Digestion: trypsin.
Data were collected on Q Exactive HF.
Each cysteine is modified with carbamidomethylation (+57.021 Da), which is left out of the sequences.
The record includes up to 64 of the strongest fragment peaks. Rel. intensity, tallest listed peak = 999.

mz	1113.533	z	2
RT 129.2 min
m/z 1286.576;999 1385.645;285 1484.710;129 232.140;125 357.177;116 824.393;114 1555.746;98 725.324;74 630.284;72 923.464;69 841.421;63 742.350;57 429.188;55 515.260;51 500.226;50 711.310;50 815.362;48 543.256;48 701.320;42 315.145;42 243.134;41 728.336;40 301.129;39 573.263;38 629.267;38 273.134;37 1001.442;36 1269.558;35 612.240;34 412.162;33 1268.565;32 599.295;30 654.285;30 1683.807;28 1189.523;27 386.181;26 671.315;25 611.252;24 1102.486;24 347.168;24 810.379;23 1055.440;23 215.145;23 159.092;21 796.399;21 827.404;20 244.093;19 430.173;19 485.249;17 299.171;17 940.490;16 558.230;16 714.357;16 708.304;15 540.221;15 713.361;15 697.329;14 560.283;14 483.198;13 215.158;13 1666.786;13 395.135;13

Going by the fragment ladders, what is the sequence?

Precursor m/z 1113.533, charge 2+, neutral mass 2225.051 Da.

y series from the C-terminal end, starting value H2O + H+ (19.018):
y2 232.140: +213.122 = perhaps G + R, or N + V (order unknown)
y3 347.168: +115.028 = D
y5 573.263: +226.095 = perhaps E + P (order unknown)
y6 630.284: +57.021 = G
y7 701.320: +71.036 = A
y8 815.362: +114.042 = N
y9 1001.442: +186.080 = W
y10 1102.486: +101.044 = T
y11 1189.523: +87.037 = S
y12 1286.576: +97.053 = P
y13 1385.645: +99.069 = V
y14 1484.710: +99.065 = V
y15 1555.746: +71.036 = A
y16 1683.807: +128.061 = Q
Difference between MH+ and the last y ion: 542.25 = residues not identified by this step

In the b series, reading runs from the N-terminus and begins at a proton (1.007):
b2 243.134: +242.127 = perhaps E + L/I, or K + N (order unknown)
b3 357.177: +114.043 = N
b4 543.256: +186.079 = W
b5 671.315: +128.059 = Q
b6 742.350: +71.035 = A
b7 841.421: +99.071 = V
b8 940.490: +99.069 = V

These steps get as far as [242.127 Da]NWQAVVPSTWNAG[226.095 Da]D[213.122 Da], leaving the gaps open.

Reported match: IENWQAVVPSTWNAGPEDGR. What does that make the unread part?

- IE: calculated 242.127, observed 242.127
- PE: calculated 226.095, observed 226.095
- GR: calculated 213.123, observed 213.122
Calculated mass 2225.050 Da; observed 2225.051 Da.

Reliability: 0.99
Ions assigned: imm W = 159.092 | y2 = 232.140 | b2 = 243.134 | internal EN = 244.093 | internal NW-CO = 273.134 | internal QAV = 299.171 | internal NW = 301.129 | internal WQ = 315.145 | y3 = 347.168 | b3 = 357.177 | internal WQA = 386.181 | internal ENW-H2O = 412.162 | internal NWQ = 429.188 | internal ENW = 430.173 | internal WQAV = 485.249 | internal NWQA = 500.226 | a4 = 515.260 | b4 = 543.256 | internal ENWQ = 558.230 | y5 = 573.263 | y6 = 630.284 | b5-NH3 = 654.285 | b5 = 671.315 | y7 = 701.320 | a6 = 714.357 | b6-NH3 = 725.324 | b6 = 742.350 | y8 = 815.362 | b7-NH3 = 824.393 | b7 = 841.421 | b8-NH3 = 923.464 | b8 = 940.490 | y9 = 1001.442 | y10 = 1102.486 | y11 = 1189.523 | y12-H2O = 1268.565 | y12-NH3 = 1269.558 | y12 = 1286.576 | y13 = 1385.645 | y14 = 1484.710 | y15 = 1555.746 | y16-NH3 = 1666.786 | y16 = 1683.807